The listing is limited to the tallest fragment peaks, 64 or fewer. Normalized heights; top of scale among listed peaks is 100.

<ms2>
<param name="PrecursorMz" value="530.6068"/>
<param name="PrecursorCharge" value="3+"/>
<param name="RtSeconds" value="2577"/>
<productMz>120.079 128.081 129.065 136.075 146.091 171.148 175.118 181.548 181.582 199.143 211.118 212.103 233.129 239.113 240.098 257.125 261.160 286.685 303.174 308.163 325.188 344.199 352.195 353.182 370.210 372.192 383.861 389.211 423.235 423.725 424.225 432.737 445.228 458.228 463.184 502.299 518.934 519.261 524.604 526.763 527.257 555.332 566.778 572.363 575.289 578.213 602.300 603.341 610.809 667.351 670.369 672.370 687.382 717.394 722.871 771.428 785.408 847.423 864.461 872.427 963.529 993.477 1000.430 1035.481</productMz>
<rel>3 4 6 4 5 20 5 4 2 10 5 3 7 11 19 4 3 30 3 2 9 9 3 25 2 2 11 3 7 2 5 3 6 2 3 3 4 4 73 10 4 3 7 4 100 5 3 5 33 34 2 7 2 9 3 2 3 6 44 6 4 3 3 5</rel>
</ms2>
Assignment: QQLAPYSDDLRQR
Probability correct: 99%
PTMs: none
Mass error: +1.8 ppm
Observed mass: 1588.799 Da
Peak annotations: 136.075: immonium Y; 175.118: y1; 239.113: b2-18; 240.098: b2-17; 257.125: b2; 286.685: y4^2; 303.174: y2; 344.199: y5^2; 352.195: b3-18; 353.182: b3-17; 370.210: b3; 423.235: b4-18; 424.225: b4-17; 445.228: y7^2; 463.184: PYSD internal; 524.604: prec-18^3; 526.763: y8^2; 555.332: y4-17; 566.778: y9-17^2; 572.363: y4; 575.289: y9^2; 578.213: PYSDD internal; 602.300: y10-17^2; 610.809: y10^2; 667.351: y11^2; 670.369: y5-17; 687.382: y5; 722.871: y12-17^2; 872.427: y7-17; 1000.430: b9-18; 1035.481: y8-17

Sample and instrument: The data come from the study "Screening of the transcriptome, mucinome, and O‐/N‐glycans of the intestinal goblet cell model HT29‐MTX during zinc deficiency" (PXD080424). This sample is of Homo sapiens origin. Digestion enzyme: trypsin. Setup: Orbitrap Eclipse, HCD.